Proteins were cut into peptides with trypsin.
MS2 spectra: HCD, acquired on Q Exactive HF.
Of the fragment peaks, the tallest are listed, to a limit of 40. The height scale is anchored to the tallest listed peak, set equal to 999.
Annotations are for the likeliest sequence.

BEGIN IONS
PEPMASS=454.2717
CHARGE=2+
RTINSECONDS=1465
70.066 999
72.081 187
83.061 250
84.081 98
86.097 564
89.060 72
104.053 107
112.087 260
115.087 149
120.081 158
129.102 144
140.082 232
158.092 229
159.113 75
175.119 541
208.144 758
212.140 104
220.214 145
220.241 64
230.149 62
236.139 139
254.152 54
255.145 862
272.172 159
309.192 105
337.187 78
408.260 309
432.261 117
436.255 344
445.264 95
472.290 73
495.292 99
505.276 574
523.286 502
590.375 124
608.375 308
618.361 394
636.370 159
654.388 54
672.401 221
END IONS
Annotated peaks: [(175.119, "y(1)"), (272.172, "y(2)"), (523.286, "b(5)"), (636.370, "b(6)"), (158.092, "y(1)-NH3"), (255.145, "y(2)-NH3"), (505.276, "b(5)-H2O"), (618.361, "b(6)-H2O"), (495.292, "a(5)"), (608.375, "a(6)"), (445.264, "precursor-H2O 2+"), (436.255, "internal-LQPP"), (70.066, "imm(P)"), (86.097, "imm(L/I)"), (112.087, "imm(R-NH3)")]
Peptide matches:
#1 SLQPPLPR	likely, 75%
Observed mass: 906.529 Da